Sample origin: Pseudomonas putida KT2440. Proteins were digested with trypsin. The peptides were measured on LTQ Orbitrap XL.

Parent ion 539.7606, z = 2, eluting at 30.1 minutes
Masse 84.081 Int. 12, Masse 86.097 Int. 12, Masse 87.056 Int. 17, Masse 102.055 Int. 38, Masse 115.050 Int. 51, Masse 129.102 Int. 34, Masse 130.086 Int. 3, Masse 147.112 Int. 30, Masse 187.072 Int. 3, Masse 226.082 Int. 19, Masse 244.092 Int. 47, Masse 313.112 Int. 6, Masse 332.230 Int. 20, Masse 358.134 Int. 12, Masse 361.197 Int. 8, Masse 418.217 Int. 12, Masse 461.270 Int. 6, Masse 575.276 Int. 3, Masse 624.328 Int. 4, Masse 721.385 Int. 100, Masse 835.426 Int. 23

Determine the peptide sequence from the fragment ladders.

The precursor ion at m/z 539.7606 carries charge 2+, so its neutral mass is 1077.507 Da.

The y ladder begins at 19.018 (water plus a proton) and is read from the C-terminus:
y1 147.112: +128.094 = K
y3 332.230: +185.118 = maybe G + K; order not shown
y4 461.270: +129.040 = E
y5 624.328: +163.058 = Y
y6 721.385: +97.057 = P
y7 835.426: +114.041 = N
Mass difference, last y ion to MH+: 243.09 = maybe D + Q, or E + N, or G + W; order not shown

From a start of one proton (1.007), the b ions read from the N-terminal end:
b(n) 115.050: +114.043 = possibly N, or G + G
b(n) 244.092: +129.042 = E
b(n) 358.134: +114.042 = N

That gives [114.043]ENPYE[185.118]K; these steps do not settle the rest.

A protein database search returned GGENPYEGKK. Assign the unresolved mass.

114.043 Da is GG, whose residues add up to 114.043.
185.118 Da is GK, whose residues add up to 185.116.
The peptide's calculated mass is 1077.509 Da.

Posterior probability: 99%
Fragment matches: 84.081 (immonium K-NH3), 87.056 (a2), 102.055 (immonium E), 115.050 (b2), 129.102 (y1-H2O), 130.086 (y1-NH3), 147.112 (y1), 187.072 (GE internal), 226.082 (b3-H2O), 244.092 (b3), 332.230 (y3), 358.134 (b4), 361.197 (y6^2), 418.217 (y7^2), 461.270 (y4), 624.328 (y5), 721.385 (y6), 835.426 (y7)